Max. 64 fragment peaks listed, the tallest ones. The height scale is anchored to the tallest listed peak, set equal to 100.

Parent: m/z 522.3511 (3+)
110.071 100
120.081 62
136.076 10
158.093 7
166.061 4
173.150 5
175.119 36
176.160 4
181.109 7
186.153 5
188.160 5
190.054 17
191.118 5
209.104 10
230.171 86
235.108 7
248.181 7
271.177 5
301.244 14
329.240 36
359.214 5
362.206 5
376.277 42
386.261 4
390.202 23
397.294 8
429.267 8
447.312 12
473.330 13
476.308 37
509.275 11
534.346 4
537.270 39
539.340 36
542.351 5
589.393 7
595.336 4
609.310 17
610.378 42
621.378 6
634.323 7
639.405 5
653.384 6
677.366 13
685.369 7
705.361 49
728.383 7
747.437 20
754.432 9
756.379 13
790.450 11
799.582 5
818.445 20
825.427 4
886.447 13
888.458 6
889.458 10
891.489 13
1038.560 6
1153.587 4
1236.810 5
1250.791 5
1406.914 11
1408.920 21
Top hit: [TMT6plex]-VLK[TMT6plex]IYNK[TMT6plex]
ID confidence: 80%
Also possible: [TMT6plex]-VLK[TMT6plex]INYK[TMT6plex] [10%]
Neutral mass: 1564.031 Da
Peak identities, taking the likeliest candidate: [(136.076, "Imm-Y"), (230.171, "tag ion"), (301.244, "a1"), (329.240, "b1"), (376.277, "y1"), (653.384, "y3"), (799.582, "b3"), (1236.810, "y6")]

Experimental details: The material is from Homo sapiens. The sample: strain: iPSC line with NKX2-1 GFP and SFTPC tdTomato reporters; material: iPSC-derived alveolar epithelial type 2 cells; genotype: doxycycline-inducible KRAS G12D in AAVS1; extract: whole proteome; tmt mix: doxycycline vs vehicle. Digested with trypsin. Acquisition instrument: Q Exactive HF-X. Where isotope peaks gave a fragment's charge, it was converted to its singly charged m/z.